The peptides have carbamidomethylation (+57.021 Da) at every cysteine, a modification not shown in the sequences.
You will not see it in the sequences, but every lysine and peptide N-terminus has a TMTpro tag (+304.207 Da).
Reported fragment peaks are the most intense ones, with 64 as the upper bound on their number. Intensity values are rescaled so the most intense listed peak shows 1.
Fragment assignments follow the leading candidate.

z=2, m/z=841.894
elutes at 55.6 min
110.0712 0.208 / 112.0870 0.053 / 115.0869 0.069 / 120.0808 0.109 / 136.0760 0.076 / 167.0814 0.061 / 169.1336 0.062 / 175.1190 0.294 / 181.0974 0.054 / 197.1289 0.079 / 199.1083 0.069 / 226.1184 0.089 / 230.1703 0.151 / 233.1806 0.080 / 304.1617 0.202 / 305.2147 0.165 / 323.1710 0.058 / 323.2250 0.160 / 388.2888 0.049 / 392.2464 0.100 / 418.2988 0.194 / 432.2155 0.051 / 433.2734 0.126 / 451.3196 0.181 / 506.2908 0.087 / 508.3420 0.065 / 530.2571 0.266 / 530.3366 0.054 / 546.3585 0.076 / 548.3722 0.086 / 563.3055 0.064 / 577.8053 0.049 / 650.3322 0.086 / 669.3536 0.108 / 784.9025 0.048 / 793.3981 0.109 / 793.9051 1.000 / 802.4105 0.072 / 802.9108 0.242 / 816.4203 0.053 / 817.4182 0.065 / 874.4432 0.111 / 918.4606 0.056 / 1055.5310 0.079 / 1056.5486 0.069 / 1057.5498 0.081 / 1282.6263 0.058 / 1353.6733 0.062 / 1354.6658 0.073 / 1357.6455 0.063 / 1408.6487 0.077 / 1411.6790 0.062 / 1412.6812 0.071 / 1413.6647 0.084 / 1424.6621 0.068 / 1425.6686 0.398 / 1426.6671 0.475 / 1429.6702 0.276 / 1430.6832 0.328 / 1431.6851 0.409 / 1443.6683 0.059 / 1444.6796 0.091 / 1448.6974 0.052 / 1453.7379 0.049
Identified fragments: y1 175.1190 | y2 304.1617 | y4 530.2571 | b1 392.2464 | b2 506.2908 | b3 669.3536 | b4 816.4203 | immonium R-NH3 112.0870 | immonium F 120.0808 | immonium Y 136.0760 | tag ion 305.2147
Candidate peptides:
  SNYFGLS[+79.9663]PEER	very high
PTMs: phosphorylation on S7
Formula: C65[13C]7H109N16[15N]2O26P
Intensity explained: 18%
Order taken from the database: G5-S7, P8-E9

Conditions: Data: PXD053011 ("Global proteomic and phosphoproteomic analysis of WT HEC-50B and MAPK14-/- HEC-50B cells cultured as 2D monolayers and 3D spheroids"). The biological material was derived from Homo sapiens. The sample: strain: HEC-50B; material: cells; time: 12 days culture; extract: phosphopeptides (Fe-NTA enrichment); mixed conditions: wild type and MAPK14 knockout, 2D monolayer and 3D spheroid; fraction: 2. Digested with trypsin. The spectra come from Orbitrap Exploris 480, and fragmentation was by HCD.